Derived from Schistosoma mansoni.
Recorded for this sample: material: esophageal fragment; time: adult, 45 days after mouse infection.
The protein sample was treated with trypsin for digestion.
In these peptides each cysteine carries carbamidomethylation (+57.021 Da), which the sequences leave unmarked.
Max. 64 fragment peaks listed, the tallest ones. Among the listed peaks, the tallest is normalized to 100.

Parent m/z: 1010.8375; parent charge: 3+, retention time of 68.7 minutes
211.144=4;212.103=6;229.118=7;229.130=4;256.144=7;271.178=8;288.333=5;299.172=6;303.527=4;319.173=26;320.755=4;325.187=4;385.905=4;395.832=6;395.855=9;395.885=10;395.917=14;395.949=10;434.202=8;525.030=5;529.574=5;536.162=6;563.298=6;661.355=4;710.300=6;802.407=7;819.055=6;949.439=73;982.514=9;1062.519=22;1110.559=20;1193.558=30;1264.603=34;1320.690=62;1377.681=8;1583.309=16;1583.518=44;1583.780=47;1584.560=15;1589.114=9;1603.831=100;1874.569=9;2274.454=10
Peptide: GGAIADNPSGGGWSSLPWPIQGGHALIN(deam)GSR (0.60)
Ion assignments:
a4	271.178
b4	299.172
y3	319.173
y4	434.202
y15++	802.407
y10	982.514
y11	1110.559
y25-H2O++	1264.603
y13	1320.690
y15	1603.831